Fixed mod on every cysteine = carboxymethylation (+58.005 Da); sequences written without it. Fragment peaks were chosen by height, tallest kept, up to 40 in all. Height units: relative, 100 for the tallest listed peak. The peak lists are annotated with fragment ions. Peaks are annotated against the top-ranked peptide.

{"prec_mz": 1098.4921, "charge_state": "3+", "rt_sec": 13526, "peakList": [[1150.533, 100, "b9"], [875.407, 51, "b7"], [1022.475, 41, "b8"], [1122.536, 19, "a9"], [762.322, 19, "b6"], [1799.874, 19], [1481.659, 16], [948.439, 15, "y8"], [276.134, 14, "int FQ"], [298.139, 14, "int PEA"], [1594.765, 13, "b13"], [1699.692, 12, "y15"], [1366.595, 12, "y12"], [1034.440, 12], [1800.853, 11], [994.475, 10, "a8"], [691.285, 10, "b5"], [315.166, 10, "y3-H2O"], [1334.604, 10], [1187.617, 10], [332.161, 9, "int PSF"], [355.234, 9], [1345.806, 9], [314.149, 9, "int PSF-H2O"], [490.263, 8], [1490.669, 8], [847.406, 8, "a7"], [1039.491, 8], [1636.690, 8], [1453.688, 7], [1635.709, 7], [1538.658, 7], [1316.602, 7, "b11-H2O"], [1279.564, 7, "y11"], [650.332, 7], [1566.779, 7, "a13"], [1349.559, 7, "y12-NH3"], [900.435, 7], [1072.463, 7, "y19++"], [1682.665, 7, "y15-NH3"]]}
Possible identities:
1) FRCPEALFQPSFLGM[Oxidation]ESCGIHETTFNSI, probability 90%
Modified residues: oxidation on M15
Calculated monoisotopic mass: 3292.4515 Da
Precursor mass error: +0.9 ppm
Explained intensity: 72%
Bonds covered: 9 of 27
Observed mass: 3292.454 Da
Termini: one end was not made by the enzyme

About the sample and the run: Organisms in this study: Callithrix jacchus and Mus musculus. The sample: health: normal; time: adult; extract: postsynaptic density fraction. The enzyme used for digestion was trypsin. Fragmentation: HCD; instrument: Q Exactive HF-X.